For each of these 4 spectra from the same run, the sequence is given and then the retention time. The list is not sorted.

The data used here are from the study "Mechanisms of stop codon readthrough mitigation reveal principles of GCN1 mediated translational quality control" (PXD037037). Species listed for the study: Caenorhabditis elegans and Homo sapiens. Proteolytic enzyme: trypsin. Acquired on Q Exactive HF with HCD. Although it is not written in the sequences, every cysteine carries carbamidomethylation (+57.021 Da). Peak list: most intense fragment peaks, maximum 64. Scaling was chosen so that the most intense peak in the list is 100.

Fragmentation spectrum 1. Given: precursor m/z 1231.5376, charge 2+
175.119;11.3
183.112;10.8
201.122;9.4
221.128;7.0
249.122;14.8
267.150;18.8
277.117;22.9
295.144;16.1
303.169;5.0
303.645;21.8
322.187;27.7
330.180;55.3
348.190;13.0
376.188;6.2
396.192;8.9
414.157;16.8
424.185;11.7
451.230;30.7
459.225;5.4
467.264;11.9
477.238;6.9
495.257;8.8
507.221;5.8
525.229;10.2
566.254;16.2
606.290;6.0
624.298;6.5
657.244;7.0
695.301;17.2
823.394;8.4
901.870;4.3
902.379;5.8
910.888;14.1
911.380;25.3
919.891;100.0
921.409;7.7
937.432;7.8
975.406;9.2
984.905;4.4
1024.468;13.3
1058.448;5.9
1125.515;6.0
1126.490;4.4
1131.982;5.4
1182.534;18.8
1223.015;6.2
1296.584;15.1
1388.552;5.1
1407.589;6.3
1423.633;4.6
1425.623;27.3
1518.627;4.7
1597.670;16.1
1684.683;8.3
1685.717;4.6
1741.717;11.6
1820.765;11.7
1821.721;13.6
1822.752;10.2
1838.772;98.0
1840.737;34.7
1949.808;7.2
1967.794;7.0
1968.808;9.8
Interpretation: VTFFEPGSGDENGTSNKEDEFR, confident, 99%
What each peak is:
* 175.119 = y1+
* 183.112 = b2-H2O+
* 201.122 = b2+
* 221.128 = TF-CO internal
* 249.122 = TF internal
* 267.150 = FF-CO internal
* 277.117 = FE internal
* 295.144 = FF internal
* 322.187 = y2+
* 330.180 = b3-H2O+
* 348.190 = b3+
* 396.192 = TFF internal
* 414.157 = PGSGD internal
* 424.185 = FFE internal
* 451.230 = y3+
* 467.264 = a4+
* 495.257 = b4+
* 525.229 = TFFE internal
* 566.254 = y4+
* 606.290 = b5-H2O+
* 624.298 = b5+
* 695.301 = y5+
* 823.394 = y6+
* 910.888 = y17-H2O++
* 911.380 = y17-NH3++
* 919.891 = y17++
* 937.432 = y7+
* 975.406 = y18-H2O++
* 1024.468 = y8+
* 1125.515 = y9+
* 1182.534 = y10+
* 1223.015 = parent-NH3++
* 1296.584 = y11+
* 1425.623 = y12+
* 1597.670 = y14+
* 1684.683 = y15+
* 1741.717 = y16+
* 1820.765 = y17-H2O+
* 1838.772 = y17+
* 1949.808 = y18-H2O+
* 1967.794 = y18+
* 1968.808 = y18+ iso1
Retention time: 63.7 min

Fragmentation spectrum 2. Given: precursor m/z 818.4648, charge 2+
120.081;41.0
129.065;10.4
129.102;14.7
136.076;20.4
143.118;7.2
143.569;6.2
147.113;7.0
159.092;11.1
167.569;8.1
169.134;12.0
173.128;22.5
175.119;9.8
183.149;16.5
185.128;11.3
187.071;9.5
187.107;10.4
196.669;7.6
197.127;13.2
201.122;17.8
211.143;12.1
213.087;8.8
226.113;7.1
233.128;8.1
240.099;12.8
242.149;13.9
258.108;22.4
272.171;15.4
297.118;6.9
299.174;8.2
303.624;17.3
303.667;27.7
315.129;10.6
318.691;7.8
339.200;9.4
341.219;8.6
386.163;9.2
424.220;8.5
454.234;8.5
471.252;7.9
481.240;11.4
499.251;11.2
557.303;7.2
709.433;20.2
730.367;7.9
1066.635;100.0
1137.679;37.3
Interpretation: AGEQLAPFLPQLVPR, confident, 99%
What each peak is:
* 120.081 = Imm-F
* 129.065 = b2+
* 169.134 = VP-CO internal
* 175.119 = y1+
* 183.149 = LP-CO internal
* 185.128 = LA internal
* 187.071 = GE internal
* 197.127 = VP internal
* 211.143 = LP internal
* 240.099 = b3-H2O+
* 242.149 = QL internal
* 258.108 = b3+
* 272.171 = y2+
* 297.118 = GEQ-H2O internal
* 315.129 = GEQ internal
* 339.200 = LPQ internal
* 341.219 = QLV internal
* 386.163 = b4+
* 471.252 = a5+
* 481.240 = b5-H2O+
* 499.251 = b5+
* 709.433 = y6+
* 1066.635 = y9+
* 1137.679 = y10+
Retention time: 112.5 min

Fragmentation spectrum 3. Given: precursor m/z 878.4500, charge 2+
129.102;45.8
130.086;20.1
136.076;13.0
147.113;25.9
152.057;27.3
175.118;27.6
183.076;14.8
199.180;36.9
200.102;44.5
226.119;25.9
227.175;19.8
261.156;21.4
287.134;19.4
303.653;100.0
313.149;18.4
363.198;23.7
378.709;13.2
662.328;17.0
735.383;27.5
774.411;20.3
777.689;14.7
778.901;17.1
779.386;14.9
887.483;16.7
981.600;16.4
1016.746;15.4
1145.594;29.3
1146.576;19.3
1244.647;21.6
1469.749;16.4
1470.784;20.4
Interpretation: AQSPGAVEEILDRENK, fairly confident, 90%
What each peak is:
* 129.102 = y1-H2O+
* 130.086 = y1-NH3+
* 147.113 = y1+
* 183.076 = b2-NH3+
* 200.102 = b2+
* 226.119 = PGA internal
* 261.156 = y2+
* 287.134 = b3+
* 313.149 = QSP internal
* 735.383 = y13++
* 774.411 = y6+
* 778.901 = y14++
* 887.483 = y7+
* 1244.647 = y10+
* 1469.749 = y13+
Retention time: 59.8 min

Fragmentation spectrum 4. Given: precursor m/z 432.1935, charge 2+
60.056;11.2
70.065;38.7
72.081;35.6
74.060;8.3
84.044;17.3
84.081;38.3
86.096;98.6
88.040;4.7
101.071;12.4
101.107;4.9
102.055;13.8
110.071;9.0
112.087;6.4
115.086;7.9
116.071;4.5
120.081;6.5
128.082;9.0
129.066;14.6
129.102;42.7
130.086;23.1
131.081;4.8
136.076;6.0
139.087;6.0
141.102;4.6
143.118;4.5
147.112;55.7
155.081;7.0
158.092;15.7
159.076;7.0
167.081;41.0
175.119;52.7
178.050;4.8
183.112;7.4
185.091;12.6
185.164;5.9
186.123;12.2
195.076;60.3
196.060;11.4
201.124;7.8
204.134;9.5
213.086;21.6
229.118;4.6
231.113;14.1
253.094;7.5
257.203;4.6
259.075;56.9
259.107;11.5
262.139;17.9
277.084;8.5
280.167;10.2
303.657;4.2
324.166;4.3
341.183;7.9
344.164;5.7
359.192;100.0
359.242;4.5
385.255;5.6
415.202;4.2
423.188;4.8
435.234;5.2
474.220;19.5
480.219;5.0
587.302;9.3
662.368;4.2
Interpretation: EM(ox)IDPDK, confident, 99%
What each peak is:
* 70.065 = Imm-P
* 84.044 = Imm-E-H2O
* 84.081 = Imm-K-NH3
* 86.096 = Imm-L/I
* 88.040 = Imm-D
* 101.107 = Imm-K
* 102.055 = a1+
* 129.102 = y1-H2O+
* 130.086 = y1-NH3+
* 147.112 = y1+
* 201.124 = ID-CO internal
* 213.086 = b2-CH4SO+
* 229.118 = ID internal
* 259.075 = b2-H2O+
* 262.139 = y2+
* 277.084 = b2+
* 341.183 = y3-H2O+
* 359.192 = y3+
* 423.188 = parent-H2O++
* 474.220 = y4+
* 587.302 = y5+
Retention time: 14.1 min